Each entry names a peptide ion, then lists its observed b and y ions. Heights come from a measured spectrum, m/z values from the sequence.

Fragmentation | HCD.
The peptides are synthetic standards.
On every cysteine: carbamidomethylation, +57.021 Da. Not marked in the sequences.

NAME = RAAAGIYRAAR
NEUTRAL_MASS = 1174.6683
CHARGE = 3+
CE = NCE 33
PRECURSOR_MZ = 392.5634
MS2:
175.119   36 [y1]
214.124   2 [b5(2+)]
228.146   3 [b2]
237.151   2 [y4(2+)]
246.156   8 [y2]
299.183   14 [b3]
317.193   38 [y3]
318.682   6 [y5(2+)]
370.220   12 [b4]
375.224   2 [y6(2+)]
403.735   6 [y7(2+)]
427.241   100 [b5]
430.248   17 [b8(2+)]
439.254   15 [y8(2+)]
465.767   7 [b9(2+)]
474.772   40 [y9(2+)]
501.286   11 [b10(2+)]
510.291   85 [y10(2+)]
540.325   30 [b6]
636.358   1 [y5]
703.389   4 [b7]

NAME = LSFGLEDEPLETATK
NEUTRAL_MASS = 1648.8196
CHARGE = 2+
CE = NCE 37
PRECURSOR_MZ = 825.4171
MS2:
147.113   16 [y1]
201.123   31 [b2]
248.160   34 [y2]
319.198   33 [y3]
348.192   1 [b3]
380.216   5 [y7(2+)]
405.213   26 [b4]
420.245   82 [y4]
518.297   2 [b5]
549.288   37 [y5]
623.314   3 [y11(2+)]
662.372   8 [y6]
759.425   100 [y7]
888.467   19 [y8]
1003.494   31 [y9]
1132.537   30 [y10]
1245.621   7 [y11]
1302.642   18 [y12]
1449.711   2 [y13]
1536.743   2 [y14]

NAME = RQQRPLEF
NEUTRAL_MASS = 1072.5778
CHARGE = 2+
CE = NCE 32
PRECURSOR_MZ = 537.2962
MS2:
166.086   55 [y1]
285.167   67 [b2]
295.129   18 [y2]
413.226   24 [b3]
454.757   100 [b7(2+)]
505.266   45 [y4]
569.327   20 [b4]
661.367   20 [y5]
789.425   41 [y6]
917.484   52 [y7]